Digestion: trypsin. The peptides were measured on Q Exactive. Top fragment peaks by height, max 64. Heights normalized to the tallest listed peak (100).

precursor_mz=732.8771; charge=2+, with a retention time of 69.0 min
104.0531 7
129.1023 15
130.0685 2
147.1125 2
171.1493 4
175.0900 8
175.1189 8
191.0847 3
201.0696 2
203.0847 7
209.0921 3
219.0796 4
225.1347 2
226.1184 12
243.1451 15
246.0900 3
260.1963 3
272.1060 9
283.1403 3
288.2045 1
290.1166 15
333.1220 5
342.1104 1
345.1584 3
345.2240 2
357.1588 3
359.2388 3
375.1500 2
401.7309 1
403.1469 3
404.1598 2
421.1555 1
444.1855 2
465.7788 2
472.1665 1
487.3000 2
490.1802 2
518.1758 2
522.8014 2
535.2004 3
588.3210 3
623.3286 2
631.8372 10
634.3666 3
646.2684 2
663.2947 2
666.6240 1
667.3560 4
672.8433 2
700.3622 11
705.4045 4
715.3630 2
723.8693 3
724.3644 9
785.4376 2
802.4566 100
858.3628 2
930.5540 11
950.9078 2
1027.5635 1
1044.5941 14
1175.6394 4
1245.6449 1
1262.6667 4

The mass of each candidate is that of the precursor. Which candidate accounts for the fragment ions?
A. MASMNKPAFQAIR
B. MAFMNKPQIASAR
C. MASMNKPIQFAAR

Candidate A.

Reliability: 0.99
Annotated peaks: 802.4566 [y7], 290.1166 [b3], 243.1451 [int NK], 1044.5941 [y9], 930.5540 [y8], 631.8372 [y11 2+], 724.3644 [p-NH3 2+], 272.1060 [b3-H2O], 175.1189 [y1], 175.0900 [a2], 203.0847 [b2], 104.0531 [imm. M], 333.1220 [int SMN], 1262.6667 [y11], 667.3560 [y12 2+], 219.0796 [int SM], 705.4045 [y6], 1175.6394 [y10], 723.8693 [p-H2O 2+], 403.1469 [b4-H2O], 535.2004 [b5], 634.3666 [y5], 191.0847 [int SM-CO], 359.2388 [y3], 588.3210 [y10 2+], 246.0900 [int MN], 487.3000 [y4], 404.1598 [int ASMN], 522.8014 [y9 2+], 465.7788 [y8 2+], 785.4376 [y7-NH3], 518.1758 [b5-NH3], 623.3286 [y11-NH3 2+], 663.2947 [b6], 646.2684 [b6-NH3], 201.0696 [int SM-H2O], 401.7309 [y7 2+], 1245.6449 [y11-NH3], 421.1555 [b4], 1027.5635 [y9-NH3], 288.2045 [y2]